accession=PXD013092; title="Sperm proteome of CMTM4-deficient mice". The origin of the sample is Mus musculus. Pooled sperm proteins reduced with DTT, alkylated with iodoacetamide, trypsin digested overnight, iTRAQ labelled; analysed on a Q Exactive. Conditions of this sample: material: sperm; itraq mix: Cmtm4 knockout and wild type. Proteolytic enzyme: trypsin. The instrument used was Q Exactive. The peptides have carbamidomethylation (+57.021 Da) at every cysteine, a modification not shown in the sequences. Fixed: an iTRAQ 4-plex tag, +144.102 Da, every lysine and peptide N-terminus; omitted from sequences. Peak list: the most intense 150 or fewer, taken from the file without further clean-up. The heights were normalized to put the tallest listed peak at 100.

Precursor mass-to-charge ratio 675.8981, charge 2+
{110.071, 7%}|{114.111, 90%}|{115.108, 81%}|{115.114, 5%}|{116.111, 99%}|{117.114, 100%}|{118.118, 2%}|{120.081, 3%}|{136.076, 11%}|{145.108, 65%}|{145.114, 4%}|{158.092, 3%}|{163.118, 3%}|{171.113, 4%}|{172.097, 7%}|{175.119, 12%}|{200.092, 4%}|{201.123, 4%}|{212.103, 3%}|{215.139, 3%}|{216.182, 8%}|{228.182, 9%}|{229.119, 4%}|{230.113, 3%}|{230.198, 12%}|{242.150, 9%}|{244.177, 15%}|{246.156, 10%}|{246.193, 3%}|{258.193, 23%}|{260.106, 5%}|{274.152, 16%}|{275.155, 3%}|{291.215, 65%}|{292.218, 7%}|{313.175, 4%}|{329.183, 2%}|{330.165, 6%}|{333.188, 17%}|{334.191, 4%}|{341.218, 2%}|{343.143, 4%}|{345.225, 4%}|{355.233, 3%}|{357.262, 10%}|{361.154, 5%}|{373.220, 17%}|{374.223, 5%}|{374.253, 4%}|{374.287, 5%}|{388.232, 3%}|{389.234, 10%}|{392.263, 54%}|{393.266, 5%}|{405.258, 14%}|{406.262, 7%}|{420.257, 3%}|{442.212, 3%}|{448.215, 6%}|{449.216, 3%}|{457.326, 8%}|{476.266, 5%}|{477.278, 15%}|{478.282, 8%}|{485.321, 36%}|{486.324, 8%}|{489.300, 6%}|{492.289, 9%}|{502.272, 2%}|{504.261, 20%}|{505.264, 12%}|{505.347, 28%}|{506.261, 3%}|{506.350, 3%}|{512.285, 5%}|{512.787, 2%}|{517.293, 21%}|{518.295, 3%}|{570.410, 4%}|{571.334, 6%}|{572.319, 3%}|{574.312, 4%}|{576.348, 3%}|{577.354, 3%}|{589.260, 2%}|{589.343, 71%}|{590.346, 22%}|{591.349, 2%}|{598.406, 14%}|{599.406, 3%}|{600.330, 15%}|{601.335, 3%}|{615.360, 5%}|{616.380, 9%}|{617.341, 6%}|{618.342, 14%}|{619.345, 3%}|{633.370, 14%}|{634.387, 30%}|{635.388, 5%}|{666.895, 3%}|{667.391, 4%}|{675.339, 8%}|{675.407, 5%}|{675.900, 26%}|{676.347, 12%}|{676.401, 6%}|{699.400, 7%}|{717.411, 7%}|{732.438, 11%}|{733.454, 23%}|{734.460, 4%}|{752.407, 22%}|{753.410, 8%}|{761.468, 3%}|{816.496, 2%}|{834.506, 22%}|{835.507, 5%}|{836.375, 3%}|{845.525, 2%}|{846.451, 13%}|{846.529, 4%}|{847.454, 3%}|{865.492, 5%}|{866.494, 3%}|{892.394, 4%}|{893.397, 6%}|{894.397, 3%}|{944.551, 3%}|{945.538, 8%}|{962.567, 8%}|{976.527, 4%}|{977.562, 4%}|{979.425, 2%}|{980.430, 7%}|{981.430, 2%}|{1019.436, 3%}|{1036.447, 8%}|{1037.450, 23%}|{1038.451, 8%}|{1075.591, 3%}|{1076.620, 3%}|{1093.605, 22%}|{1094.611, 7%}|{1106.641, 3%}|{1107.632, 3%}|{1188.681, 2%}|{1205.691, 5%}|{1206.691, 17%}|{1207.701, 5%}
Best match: IMQTVEITK, 0.99
Modified residues: only the fixed ones; Elemental formula: C54[13C]6H107N13[15N]2O17S; Theoretical neutral mass: 1349.7832 Da; Error: -1.2 ppm; Intensity explained: 57%; Bond coverage: 8 of 8; Source protein: Septin-4 (Septin4, P28661); Residues: 182-190; Taxon: Mus musculus; Precursor neutral mass: 1349.782 Da; Order taken from the database: none
Fragment ions: 114.111 (tag reporter) | 115.108 (tag reporter) | 115.114 (tag reporter) | 116.111 (tag reporter) | 117.114 (tag reporter) | 118.118 (tag reporter 13C) | 145.108 (tag ion) | 230.198 (a1) | 258.193 (b1) | 291.215 (y1) | 292.218 (y1 13C) | 329.183 (int QTV) | 330.165 (int TVE) | 343.143 (int MQT-H2O) | 361.154 (int MQT) | 374.253 (y2-H2O) | 389.234 (b2) | 392.263 (y2) | 393.266 (y2 13C) | 489.300 (a3) | 505.347 (y3) | 506.350 (y3 13C) | 517.293 (b3) | 518.295 (b3 13C) | 590.346 (a4) | 591.349 (a4 13C) | 600.330 (b4-H2O) | 601.335 (b4-H2O 13C) | 616.380 (y4-H2O) | 618.342 (b4) | 619.345 (b4 13C) | 634.387 (y4) | 635.388 (y4 13C) | 666.895 (precursor-H2O++) | 667.391 (precursor-NH3++) | 675.900 (precursor++) | 676.401 (precursor++ 13C) | 699.400 (b5-H2O) | 717.411 (b5) | 733.454 (y5) | 734.460 (y5 13C) | 816.496 (y6-H2O) | 834.506 (y6) | 835.507 (y6 13C) | 846.451 (b6) | 847.454 (b6 13C) | 944.551 (y7-H2O) | 945.538 (y7-NH3) | 962.567 (y7) | 1075.591 (y8-H2O) | 1093.605 (y8) | 1094.611 (y8 13C)